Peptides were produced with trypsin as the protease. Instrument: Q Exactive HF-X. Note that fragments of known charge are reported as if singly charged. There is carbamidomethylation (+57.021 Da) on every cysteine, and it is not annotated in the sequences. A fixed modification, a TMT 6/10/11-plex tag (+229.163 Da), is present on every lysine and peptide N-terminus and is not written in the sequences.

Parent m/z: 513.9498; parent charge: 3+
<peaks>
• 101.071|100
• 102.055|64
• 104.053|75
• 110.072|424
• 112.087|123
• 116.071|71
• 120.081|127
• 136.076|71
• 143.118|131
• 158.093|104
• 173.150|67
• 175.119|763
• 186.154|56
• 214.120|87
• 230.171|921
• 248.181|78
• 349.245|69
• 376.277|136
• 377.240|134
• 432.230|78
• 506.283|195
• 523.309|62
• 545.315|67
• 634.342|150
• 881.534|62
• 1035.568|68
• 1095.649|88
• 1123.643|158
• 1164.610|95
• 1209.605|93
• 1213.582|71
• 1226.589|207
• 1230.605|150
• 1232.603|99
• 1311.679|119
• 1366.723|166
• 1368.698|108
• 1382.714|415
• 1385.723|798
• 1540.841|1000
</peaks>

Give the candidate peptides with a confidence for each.
FEQMKQDR, probability 95%

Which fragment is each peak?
{"y1": 175.119, "b1": 377.240, "b2": 506.283, "b3": 634.342, "y1-NH3": 158.093, "a1": 349.245, "Q immonium": 101.071, "E immonium": 102.055, "M immonium": 104.053, "R-NH3 immonium": 112.087, "F immonium": 120.081, "cleaved tag": 230.171}